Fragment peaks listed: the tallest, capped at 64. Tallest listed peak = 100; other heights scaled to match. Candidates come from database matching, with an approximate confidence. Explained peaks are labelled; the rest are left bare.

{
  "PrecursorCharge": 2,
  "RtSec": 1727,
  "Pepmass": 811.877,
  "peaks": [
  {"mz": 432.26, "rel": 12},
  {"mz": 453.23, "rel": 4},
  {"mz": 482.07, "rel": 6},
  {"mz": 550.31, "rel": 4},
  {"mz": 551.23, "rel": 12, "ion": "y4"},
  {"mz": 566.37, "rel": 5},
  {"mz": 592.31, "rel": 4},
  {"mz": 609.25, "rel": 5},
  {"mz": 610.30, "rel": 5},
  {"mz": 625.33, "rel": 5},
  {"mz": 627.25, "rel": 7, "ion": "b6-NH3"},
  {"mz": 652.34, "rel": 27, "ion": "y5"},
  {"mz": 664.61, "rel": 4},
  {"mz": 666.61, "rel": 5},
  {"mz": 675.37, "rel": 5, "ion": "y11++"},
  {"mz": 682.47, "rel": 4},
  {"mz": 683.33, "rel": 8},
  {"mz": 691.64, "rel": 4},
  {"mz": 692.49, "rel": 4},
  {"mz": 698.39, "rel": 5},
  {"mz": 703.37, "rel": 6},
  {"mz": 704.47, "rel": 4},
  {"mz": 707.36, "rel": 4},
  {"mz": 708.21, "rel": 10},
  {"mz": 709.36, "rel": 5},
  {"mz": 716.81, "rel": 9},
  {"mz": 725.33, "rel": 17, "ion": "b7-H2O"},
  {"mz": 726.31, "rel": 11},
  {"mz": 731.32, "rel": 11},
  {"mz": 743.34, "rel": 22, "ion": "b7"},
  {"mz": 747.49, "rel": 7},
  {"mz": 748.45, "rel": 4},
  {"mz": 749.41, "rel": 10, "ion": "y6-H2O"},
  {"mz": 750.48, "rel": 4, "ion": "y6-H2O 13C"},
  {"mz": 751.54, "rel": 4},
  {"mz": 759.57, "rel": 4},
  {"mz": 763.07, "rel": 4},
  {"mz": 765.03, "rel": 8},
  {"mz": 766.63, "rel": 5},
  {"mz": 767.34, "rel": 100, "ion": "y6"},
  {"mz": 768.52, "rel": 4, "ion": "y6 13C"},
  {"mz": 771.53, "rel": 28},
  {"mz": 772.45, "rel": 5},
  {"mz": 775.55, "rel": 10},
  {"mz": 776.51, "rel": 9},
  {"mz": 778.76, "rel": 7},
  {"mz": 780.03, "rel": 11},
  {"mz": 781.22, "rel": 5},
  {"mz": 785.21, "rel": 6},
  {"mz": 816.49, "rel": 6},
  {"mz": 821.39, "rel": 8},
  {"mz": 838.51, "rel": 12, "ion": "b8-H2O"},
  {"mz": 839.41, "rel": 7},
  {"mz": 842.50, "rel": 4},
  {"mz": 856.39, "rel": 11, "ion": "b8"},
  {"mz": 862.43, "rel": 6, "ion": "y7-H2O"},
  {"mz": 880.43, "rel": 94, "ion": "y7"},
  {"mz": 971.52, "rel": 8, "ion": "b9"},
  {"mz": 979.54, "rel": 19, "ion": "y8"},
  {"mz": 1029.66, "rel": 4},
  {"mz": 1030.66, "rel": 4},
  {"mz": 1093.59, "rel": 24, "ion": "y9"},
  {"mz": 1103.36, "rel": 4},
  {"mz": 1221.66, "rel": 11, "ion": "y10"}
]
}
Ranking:
1. DGTQQNVIDTM[Oxidation]QTR | 99%
Modifications: oxidation on M11 | Molecular formula: C63H107N21O27S | Monoisotopic mass: 1621.7366 Da | Bonds covered: 8 of 13 | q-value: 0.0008

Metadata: Protease used: trypsin. The fragment scans are low resolution (about ±0.5 m/z).